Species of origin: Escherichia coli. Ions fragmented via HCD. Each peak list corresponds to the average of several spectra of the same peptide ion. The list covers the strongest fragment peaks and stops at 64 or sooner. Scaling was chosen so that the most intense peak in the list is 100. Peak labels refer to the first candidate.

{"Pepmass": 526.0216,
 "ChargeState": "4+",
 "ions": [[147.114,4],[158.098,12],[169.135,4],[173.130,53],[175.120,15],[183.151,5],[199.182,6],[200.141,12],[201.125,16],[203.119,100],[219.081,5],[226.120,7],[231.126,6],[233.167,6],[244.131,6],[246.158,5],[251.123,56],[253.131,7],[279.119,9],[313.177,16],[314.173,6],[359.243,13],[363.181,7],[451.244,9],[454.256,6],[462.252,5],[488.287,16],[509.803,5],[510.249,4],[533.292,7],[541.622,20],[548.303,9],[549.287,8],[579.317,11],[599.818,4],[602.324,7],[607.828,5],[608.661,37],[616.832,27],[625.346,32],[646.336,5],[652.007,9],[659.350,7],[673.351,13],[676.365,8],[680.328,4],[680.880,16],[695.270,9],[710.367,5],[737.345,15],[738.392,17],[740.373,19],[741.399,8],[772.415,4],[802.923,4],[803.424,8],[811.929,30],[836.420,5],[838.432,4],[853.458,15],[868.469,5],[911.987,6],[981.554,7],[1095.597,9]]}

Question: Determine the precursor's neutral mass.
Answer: Neutral mass: 2100.057 Da; formula: (m/z − 1.00728) × 4.

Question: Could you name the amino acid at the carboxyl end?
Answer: Arginine, symbol R.

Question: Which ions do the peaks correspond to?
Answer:
175.120,y(1) +R
246.158,y(2) +A
359.243,y(3) +I
488.287,y(4) +E
625.346,y(5) +H
313.177,y(5)++
740.373,y(6) +D
853.458,y(7) +L
981.554,y(8) +K
1095.597,y(9) +N
548.303,y(9)++
616.832,y(10)++ +H
680.880,y(11)++ +K
454.256,y(11)+++
738.392,y(12)++ +D
811.929,y(13)++ +F
541.622,y(13)+++
868.469,y(14)++ +L
579.317,y(14)+++
911.987,y(15)++ +S
652.007,y(16)+++ +M
279.119,b(2) +FM
607.828,y(10)-H2O++
802.923,y(13)-H2O++
251.123,a(2)
173.130,internal-SL-CO
201.125,internal-SL
219.081,internal-MS
244.131,internal-DK
314.173,internal-EIA
803.424,y(13)-H2O++ isotope

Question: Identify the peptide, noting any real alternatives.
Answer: FMSLFDKHNKLDHEIAR, probability 99%

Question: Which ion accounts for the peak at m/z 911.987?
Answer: m/z 911.987 corresponds to y(15)++, i.e. the last 15 residues (SLFDKHNKLDHEIAR), charge 2+.